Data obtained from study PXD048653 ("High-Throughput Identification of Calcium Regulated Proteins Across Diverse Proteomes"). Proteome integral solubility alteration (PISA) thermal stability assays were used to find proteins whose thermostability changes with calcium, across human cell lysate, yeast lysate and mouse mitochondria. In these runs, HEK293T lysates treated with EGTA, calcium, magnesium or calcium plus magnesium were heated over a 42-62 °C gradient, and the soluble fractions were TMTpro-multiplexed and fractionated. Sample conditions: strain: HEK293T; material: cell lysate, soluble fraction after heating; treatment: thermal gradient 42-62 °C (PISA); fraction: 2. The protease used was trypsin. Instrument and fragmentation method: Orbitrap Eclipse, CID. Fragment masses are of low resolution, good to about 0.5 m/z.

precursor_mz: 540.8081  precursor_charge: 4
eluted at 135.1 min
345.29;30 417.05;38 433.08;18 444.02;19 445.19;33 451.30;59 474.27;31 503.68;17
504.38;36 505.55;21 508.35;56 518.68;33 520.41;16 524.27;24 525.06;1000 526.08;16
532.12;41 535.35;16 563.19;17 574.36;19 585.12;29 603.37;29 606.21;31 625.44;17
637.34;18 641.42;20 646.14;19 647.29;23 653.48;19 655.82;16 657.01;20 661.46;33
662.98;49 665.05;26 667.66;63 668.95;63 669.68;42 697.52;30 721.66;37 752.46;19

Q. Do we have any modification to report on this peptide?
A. Yes - a TMTpro tag on the N-terminus and oxidation on M5.

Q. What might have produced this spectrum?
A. [+304.2071]-RLEEM[+15.9949]LRPLVEEGLR
Estimated confidence: 95%

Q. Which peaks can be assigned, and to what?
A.
y3 345.29
y4 474.27
y5 603.37

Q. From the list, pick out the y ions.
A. y3, y4 and y5.

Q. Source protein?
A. Delta-aminolevulinic acid dehydratase (ALAD, P13716), residues 60 to 74.

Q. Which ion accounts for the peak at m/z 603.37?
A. The ion y5 accounts for m/z 603.37: the last 5 residues (EEGLR), charge 1+.